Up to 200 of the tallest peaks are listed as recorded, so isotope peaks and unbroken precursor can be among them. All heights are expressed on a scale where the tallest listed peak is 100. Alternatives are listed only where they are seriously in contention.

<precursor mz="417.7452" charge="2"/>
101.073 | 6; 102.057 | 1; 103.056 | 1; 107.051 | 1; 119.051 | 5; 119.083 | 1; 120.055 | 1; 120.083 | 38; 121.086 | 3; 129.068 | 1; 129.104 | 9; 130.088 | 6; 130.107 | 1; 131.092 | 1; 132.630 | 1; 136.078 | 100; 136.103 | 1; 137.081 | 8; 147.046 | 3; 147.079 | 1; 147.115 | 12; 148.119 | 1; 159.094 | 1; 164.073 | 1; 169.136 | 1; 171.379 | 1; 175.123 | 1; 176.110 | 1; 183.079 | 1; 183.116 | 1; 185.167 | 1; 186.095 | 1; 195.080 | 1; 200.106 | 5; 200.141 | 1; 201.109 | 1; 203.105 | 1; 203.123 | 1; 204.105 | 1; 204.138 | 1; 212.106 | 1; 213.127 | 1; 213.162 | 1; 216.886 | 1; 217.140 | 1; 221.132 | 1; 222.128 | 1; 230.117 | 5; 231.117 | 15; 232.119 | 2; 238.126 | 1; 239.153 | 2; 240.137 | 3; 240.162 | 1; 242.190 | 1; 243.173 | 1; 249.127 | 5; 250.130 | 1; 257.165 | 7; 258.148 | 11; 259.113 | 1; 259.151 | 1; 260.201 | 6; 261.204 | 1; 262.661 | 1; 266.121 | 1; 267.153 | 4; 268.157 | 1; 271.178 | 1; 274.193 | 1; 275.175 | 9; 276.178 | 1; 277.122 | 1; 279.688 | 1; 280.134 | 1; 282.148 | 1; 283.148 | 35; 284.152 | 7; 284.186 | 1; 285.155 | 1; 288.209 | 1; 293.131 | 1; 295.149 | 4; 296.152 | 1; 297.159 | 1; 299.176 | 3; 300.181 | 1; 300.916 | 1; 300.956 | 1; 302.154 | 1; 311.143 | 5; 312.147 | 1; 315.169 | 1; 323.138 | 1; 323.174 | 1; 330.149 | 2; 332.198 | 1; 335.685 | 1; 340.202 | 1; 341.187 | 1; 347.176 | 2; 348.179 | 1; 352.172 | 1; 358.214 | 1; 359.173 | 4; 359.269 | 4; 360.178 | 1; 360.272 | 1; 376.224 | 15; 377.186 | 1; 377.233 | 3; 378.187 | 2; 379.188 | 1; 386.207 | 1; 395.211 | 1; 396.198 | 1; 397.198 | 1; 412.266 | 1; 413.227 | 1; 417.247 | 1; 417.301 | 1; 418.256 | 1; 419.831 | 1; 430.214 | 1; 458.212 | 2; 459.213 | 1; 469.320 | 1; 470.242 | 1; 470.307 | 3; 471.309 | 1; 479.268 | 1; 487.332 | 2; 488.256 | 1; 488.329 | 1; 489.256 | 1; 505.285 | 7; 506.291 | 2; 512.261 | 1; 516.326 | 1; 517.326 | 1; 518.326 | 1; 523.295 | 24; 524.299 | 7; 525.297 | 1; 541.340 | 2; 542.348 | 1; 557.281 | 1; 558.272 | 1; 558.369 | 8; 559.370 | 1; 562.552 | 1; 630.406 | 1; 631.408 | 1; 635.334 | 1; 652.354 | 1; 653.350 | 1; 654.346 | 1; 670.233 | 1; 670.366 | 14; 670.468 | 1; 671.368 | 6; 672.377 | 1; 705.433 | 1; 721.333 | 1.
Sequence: EFAQVLK
Estimated confidence: high
Chemical formula: C39H63N9O11 | Calculated mass: 833.4647 Da | Mass error: +13.3 ppm | Share of listed intensity explained: 30% | Backbone bonds with an ion: 6 of 6 | Measured neutral mass: 833.476 Da
Interpreted peaks:
imm. Q: 101.073
a1: 102.057
imm. F: 120.083
imm. F isotope: 121.086
y1-H2O: 129.104
y1-NH3: 130.088
y1-H2O isotope: 130.107
y1-NH3 isotope: 131.092
y1: 147.115
y1 isotope: 148.119
y2-H2O: 242.190
y2-NH3: 243.173
a2: 249.127
a2 isotope: 250.130
b2-H2O: 259.113
y2: 260.201
y2 isotope: 261.204
y5-NH3++: 271.178
b2: 277.122
y5++: 279.688
AQV internal: 299.176
AQV internal isotope: 300.181
b3-H2O: 330.149
FAQ internal: 347.176
FAQ internal isotope: 348.179
y3: 359.269
y3 isotope: 360.272
b4-H2O: 458.212
b4-H2O isotope: 459.213
y4-H2O: 469.320
y4-NH3: 470.307
y4-NH3 isotope: 471.309
y4: 487.332
y5-NH3: 541.340
y5-NH3 isotope: 542.348
b5-H2O: 557.281
y5: 558.369
y5 isotope: 559.370
b6-H2O: 670.366
b6-H2O isotope: 671.368
b6-H2O 2nd isotope: 672.377
y6: 705.433

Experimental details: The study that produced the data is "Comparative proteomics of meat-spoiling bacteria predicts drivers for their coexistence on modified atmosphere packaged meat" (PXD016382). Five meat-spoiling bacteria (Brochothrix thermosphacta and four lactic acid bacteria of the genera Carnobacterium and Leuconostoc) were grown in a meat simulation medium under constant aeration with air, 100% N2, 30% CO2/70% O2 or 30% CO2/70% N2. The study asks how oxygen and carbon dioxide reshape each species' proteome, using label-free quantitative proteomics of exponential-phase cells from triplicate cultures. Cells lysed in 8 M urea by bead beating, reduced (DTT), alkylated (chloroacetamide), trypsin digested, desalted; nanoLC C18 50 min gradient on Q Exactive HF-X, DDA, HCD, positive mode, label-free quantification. Recorded for this sample: material: bacterial cells; medium: meat simulation medium; time: exponential growth phase. The proteins underwent trypsin digestion. The peptide ions were fragmented by HCD; the mass spectrometer was Q Exactive HF-X.